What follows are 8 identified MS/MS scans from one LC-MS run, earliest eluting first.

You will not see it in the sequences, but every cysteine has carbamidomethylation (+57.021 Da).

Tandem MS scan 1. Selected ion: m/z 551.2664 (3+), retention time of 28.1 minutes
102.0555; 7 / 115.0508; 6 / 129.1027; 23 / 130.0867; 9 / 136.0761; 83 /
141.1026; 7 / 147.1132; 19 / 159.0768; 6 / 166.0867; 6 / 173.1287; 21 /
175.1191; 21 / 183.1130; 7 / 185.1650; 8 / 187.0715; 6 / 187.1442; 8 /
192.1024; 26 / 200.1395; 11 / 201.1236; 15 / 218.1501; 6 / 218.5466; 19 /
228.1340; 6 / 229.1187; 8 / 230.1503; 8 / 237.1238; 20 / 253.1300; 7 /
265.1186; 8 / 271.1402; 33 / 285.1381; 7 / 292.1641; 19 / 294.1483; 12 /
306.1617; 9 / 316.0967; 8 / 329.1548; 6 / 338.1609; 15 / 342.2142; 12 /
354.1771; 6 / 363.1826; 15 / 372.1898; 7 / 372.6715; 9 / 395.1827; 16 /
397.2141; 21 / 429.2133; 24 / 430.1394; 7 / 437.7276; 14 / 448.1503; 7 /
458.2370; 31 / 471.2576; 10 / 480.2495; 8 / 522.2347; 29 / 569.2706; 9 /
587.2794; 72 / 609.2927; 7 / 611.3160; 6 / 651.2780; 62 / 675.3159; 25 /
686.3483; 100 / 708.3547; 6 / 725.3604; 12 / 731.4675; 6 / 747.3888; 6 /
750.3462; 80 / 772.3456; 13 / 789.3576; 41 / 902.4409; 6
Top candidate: VK(+114.04)EGM(+15.99)NIVEAM(+15.99)ER, 0.99
Theoretical neutral mass: 1650.7705 Da; Matched intensity: 51%; Cleavages seen: 8 of 12; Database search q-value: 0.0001; Protein: Peptidyl-prolyl cis-trans isomerase A (PPIA, P62937); Taxon: Homo sapiens
Matched peaks: 686.35 = y6-64; 750.35 = y6; 587.28 = y5-64; 651.28 = y5; 789.36 = b6; 458.24 = y4-64; 522.23 = y4; 675.32 = b5; 429.21 = int(K(+114.04)EG); 175.12 = y1; 395.18 = b6^2+; 338.16 = b5^2+; 342.21 = b2; 725.36 = b6-64; 471.26 = b3; 102.06 = imm E; 448.15 = int(EGM(+15.99)N); 902.44 = b7; 329.15 = b5-18^2+; 611.32 = b5-64

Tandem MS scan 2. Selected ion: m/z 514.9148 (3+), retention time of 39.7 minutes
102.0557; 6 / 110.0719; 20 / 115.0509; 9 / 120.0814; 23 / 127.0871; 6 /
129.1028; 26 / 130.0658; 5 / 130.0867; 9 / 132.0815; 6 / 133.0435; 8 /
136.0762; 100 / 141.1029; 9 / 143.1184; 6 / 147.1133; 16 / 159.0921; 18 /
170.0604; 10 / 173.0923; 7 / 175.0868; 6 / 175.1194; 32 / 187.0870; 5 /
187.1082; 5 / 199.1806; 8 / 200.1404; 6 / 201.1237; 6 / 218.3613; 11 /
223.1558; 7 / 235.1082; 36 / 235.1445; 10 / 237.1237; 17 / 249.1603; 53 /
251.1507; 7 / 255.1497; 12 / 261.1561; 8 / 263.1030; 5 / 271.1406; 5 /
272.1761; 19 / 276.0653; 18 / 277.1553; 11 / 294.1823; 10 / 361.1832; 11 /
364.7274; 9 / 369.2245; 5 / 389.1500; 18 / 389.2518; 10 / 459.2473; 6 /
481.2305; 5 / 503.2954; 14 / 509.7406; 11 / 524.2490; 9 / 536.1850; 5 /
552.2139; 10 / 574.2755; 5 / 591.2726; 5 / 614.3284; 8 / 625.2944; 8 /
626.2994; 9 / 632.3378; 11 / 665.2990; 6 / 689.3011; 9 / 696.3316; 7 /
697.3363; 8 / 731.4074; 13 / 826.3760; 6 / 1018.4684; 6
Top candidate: YICDLM(+15.99)VENK(+114.04)K, 0.99
Theoretical neutral mass: 1541.7218 Da; Matched intensity: 41%; Cleavages seen: 8 of 10; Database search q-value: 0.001; Protein: Phosphatidylinositol-3,5-bisphosphate 3-phosphatase MTMR14 (MTMR14, Q8NCE2); Taxon: Homo sapiens
Matched peaks: 136.08 = imm Y; 249.16 = a2; 129.10 = y1-18; 389.15 = int(ICD); 147.11 = y1; 503.30 = y3; 731.41 = y5; 277.16 = b2; 632.34 = y4; 552.21 = b4; 389.25 = y2; 130.09 = y1-17; 614.33 = y4-18; 133.04 = imm C(cam); 102.06 = imm E; 665.30 = b5; 536.19 = int(CDLM(+15.99))

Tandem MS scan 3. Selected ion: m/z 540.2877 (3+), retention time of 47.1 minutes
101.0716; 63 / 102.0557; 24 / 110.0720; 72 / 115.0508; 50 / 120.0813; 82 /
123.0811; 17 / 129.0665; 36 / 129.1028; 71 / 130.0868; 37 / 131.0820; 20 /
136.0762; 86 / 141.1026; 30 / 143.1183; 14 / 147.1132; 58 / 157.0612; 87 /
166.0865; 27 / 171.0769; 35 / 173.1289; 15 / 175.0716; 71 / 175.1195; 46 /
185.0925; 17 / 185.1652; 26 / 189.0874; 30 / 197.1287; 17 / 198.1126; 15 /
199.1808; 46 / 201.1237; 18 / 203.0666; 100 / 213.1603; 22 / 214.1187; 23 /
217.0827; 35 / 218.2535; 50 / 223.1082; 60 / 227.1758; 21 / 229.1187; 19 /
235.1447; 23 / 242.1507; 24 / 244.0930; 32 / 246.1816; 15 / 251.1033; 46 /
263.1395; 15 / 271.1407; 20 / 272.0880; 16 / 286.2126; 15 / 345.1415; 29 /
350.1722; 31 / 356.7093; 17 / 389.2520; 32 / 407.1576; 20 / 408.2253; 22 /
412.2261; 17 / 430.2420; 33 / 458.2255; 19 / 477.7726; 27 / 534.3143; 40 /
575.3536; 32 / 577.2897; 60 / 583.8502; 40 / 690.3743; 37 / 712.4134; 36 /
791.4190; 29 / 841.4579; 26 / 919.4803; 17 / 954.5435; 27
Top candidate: SDSYVLLEHSVK(+114.04)K, 0.99
Theoretical neutral mass: 1617.8362 Da; Matched intensity: 38%; Cleavages seen: 9 of 12; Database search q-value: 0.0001; Protein: Anaphase-promoting complex subunit 5 (ANAPC5, Q9UJX4); Taxon: Homo sapiens
Matched peaks: 203.07 = b2; 136.08 = imm Y; 110.07 = imm H; 129.10 = y1-18; 175.07 = a2; 147.11 = y1; 534.31 = y8^2+; 583.85 = y9^2+; 130.09 = y1-17; 712.41 = y5; 389.25 = y2; 575.35 = y4; 350.17 = int(SYV); 477.77 = y7^2+; 954.54 = y7; 841.46 = y6; 102.06 = imm E; 356.71 = y5^2+; 412.23 = y6-18^2+; 272.09 = b3-18

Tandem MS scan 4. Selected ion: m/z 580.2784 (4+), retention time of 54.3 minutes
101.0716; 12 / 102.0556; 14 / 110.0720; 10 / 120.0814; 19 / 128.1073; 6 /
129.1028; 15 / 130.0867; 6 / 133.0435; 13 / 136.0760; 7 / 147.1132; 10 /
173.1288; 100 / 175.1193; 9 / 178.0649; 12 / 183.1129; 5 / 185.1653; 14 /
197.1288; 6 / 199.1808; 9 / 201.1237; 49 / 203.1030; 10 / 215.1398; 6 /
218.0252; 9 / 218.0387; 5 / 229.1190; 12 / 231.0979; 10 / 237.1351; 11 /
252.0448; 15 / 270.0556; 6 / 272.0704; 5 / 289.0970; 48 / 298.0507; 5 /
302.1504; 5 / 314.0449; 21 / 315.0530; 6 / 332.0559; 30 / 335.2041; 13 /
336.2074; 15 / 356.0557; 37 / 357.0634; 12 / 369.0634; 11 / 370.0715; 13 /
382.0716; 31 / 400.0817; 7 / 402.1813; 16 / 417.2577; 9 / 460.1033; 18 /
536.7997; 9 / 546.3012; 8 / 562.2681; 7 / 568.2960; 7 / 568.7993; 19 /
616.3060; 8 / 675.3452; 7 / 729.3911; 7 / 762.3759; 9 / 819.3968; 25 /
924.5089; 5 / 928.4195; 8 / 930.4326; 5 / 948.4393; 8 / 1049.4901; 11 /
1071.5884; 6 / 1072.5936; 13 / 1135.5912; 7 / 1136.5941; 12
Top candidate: VEGTDGHEAFLLTEGSEEK(+114.04)R, 0.90
Theoretical neutral mass: 2317.0822 Da; Matched intensity: 22%; Cleavages seen: 9 of 19; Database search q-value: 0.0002; Protein: Mitofusin-2 (MFN2, O95140); Taxon: Homo sapiens
Matched peaks: 201.12 = a2; 819.40 = y6; 120.08 = imm F; 102.06 = imm E; 229.12 = b2; 1049.49 = y8; 110.07 = imm H; 175.12 = y1; 762.38 = y5; 417.26 = y2; 546.30 = y3; 948.44 = y7; 675.35 = y4; 930.43 = y7-18

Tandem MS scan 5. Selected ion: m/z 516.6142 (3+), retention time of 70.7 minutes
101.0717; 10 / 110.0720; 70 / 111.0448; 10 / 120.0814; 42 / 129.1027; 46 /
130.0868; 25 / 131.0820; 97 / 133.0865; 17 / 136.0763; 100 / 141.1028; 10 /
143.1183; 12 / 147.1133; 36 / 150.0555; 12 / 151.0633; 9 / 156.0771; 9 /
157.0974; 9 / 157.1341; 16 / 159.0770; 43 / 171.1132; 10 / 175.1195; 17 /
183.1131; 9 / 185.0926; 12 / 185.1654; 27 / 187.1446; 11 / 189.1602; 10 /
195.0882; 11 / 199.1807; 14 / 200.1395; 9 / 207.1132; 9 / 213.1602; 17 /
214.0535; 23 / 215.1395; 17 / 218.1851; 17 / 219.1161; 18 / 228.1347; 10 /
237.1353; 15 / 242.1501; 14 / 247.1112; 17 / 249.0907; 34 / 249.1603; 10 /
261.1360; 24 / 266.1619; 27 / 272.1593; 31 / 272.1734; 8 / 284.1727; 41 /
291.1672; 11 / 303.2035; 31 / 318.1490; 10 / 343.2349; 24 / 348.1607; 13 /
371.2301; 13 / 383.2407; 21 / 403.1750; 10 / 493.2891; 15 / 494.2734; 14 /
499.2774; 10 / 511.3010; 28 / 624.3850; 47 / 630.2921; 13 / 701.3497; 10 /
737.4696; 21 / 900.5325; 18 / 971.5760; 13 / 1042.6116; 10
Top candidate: SATM(+15.99)VAAYLIQVHK, 0.99
Theoretical neutral mass: 1546.8177 Da; Matched intensity: 63%; Cleavages seen: 10 of 13; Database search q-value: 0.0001; Protein: Phosphatidylglycerophosphatase and protein-tyrosine phosphatase 1 (PTPMT1, Q8WUK0); Taxon: Homo sapiens
Matched peaks: 136.08 = imm Y; 131.08 = a2; 110.07 = imm H; 624.39 = y5; 129.10 = y1-18; 159.08 = b2; 284.17 = y2; 147.11 = y1; 249.09 = int(TM(+15.99)); 511.30 = y4; 266.16 = y2-18; 130.09 = y1-17; 737.47 = y6; 383.24 = y3; 219.12 = int(M(+15.99)V-28); 900.53 = y7; 247.11 = int(M(+15.99)V); 493.29 = y4-18; 237.14 = int(VH); 242.15 = int(IQ); 494.27 = y4-17; 630.29 = b7-18; 348.16 = int(TM(+15.99)V); 971.58 = y8; 143.12 = int(VA-28); 318.15 = int(M(+15.99)VA); 228.13 = int(QV); 171.11 = int(VA); 101.07 = imm Q; 1042.61 = y9; 200.14 = int(QV-28)

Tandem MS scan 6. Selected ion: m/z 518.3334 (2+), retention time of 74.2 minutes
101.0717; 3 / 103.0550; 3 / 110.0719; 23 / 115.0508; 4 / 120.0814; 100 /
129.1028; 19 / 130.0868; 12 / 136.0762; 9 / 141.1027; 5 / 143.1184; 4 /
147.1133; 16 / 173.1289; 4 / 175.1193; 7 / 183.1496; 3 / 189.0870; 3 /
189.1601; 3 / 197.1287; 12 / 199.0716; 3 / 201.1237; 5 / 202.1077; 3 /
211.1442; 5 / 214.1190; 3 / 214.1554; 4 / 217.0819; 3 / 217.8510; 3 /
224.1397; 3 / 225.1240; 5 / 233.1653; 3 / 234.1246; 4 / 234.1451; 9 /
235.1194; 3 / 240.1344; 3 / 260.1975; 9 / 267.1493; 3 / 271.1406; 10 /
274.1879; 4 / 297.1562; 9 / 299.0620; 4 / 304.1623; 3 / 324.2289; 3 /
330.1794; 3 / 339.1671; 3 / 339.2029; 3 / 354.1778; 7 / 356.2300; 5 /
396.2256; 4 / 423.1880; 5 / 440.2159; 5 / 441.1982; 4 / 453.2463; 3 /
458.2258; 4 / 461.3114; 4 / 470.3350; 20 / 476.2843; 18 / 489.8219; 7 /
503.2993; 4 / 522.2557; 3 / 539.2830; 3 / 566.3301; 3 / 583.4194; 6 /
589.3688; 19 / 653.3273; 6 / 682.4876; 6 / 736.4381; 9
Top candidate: (-17.03)-QK(+114.04)VLPLLK, 0.99
Theoretical neutral mass: 1034.6488 Da; Matched intensity: 21%; Cleavages seen: 5 of 7; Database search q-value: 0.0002; Protein: Nonsense-mediated mRNA decay factor SMG8 (SMG8, Q8ND04); Taxon: Homo sapiens
Matched peaks: 470.34 = y4; 129.10 = y1-18; 147.11 = y1; 130.09 = y1-17; 260.20 = y2; 354.18 = b2; 583.42 = y5; 682.49 = y6; 101.07 = imm Q; 453.25 = b3; 566.33 = b4

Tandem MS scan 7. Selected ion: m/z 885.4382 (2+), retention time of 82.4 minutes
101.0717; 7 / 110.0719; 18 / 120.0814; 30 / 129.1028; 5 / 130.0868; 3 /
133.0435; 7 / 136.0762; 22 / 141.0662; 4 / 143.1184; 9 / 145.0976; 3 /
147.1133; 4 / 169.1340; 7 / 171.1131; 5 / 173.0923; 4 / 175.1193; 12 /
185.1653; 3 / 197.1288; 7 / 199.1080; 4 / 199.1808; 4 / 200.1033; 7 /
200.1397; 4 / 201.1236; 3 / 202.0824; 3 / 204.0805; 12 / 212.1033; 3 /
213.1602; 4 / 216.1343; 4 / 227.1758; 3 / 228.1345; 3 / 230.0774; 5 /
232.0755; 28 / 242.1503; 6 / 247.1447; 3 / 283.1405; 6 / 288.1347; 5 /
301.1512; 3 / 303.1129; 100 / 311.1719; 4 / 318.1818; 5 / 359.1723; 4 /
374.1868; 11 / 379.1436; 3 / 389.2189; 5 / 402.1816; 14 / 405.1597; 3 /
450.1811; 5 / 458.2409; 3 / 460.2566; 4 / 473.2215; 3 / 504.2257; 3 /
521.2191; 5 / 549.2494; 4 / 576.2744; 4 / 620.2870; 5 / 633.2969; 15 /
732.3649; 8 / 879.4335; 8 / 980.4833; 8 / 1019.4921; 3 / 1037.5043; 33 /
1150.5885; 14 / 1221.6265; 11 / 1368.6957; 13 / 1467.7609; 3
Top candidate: CAAVFALGTFVGNSAER, 0.99
Theoretical neutral mass: 1768.8567 Da; Matched intensity: 67%; Cleavages seen: 12 of 16; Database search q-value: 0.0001; Protein: Regulatory-associated protein of mTOR (RPTOR, Q8N122); Taxon: Homo sapiens
Matched peaks: 303.11 = b3; 1037.50 = y10; 120.08 = imm F; 232.08 = b2; 633.30 = y6; 402.18 = b4; 1150.59 = y11; 1368.70 = y13; 175.12 = y1; 204.08 = a2; 1221.63 = y12; 374.19 = a4; 143.12 = int(AV-28); 732.36 = y7; 879.43 = y8; 980.48 = y9; 133.04 = a1; 242.15 = int(AAV); 171.11 = int(AV); 318.18 = int(AVF); 389.22 = int(AAVF); 620.29 = b6; 576.27 = y5; 549.25 = b5; 202.08 = int(NS); 1019.49 = y10-18; 1467.76 = y14; 247.14 = int(VF)

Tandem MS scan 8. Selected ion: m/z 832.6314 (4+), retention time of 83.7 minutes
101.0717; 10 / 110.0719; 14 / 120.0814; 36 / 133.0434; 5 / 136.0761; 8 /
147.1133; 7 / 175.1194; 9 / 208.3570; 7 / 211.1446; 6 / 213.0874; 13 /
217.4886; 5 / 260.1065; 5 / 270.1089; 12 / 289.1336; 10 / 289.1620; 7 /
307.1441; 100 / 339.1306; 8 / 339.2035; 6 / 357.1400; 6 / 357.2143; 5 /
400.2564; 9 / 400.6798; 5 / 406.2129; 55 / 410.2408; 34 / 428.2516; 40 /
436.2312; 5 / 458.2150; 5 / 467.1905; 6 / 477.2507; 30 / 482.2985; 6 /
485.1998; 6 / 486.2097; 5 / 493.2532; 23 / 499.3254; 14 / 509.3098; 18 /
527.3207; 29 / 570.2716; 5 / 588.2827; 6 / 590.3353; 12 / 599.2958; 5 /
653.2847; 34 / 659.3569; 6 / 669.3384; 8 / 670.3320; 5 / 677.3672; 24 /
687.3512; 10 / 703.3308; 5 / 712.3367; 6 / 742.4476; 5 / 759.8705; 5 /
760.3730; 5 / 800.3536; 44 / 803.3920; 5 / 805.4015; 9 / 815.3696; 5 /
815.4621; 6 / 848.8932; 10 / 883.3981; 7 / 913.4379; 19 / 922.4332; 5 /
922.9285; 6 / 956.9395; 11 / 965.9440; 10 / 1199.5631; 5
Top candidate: AYNHLDELTAAHSLCFSPDGSQLFCGFNR, 0.99
Theoretical neutral mass: 3326.4873 Da; Matched intensity: 39%; Cleavages seen: 14 of 28; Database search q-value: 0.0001; Protein: Telomerase Cajal body protein 1 (WRAP53, Q9BUR4); Taxon: Homo sapiens
Matched peaks: 800.35 = y6; 120.08 = imm F; 653.28 = y5; 493.25 = y4; 913.44 = y7; 110.07 = imm H; 270.11 = int(PDG); 956.94 = b17-18^2+; 965.94 = b17^2+; 848.89 = b15^2+; 101.07 = imm Q; 175.12 = y1; 136.08 = imm Y; 289.16 = y2; 922.93 = b16^2+ M+1; 357.14 = int(SPDG); 485.20 = int(PDGSQ); 712.34 = b13^2+; 133.04 = imm C(cam); 760.37 = b14-18^2+ M+1; 458.22 = a4; 759.87 = b14-18^2+; 599.30 = b5; 486.21 = b4; 1199.56 = b11; 436.23 = y3; 400.68 = y6^2+; 357.21 = int(LTAA); 703.33 = b13-18^2+; 922.43 = b16^2+

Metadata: The biological source of the sample is Homo sapiens. Experimental condition: strain: U2OS; material: cells; treatment: MG132 (proteasome inhibitor); dose: 10 µM; time: 4 h; medium: DMEM with 10% fetal bovine serum; extract: diGly (K-ε-GG) antibody enrichment; fraction: pool P1. Protein cleavage by trypsin. MS/MS on Q Exactive, fragmentation by HCD.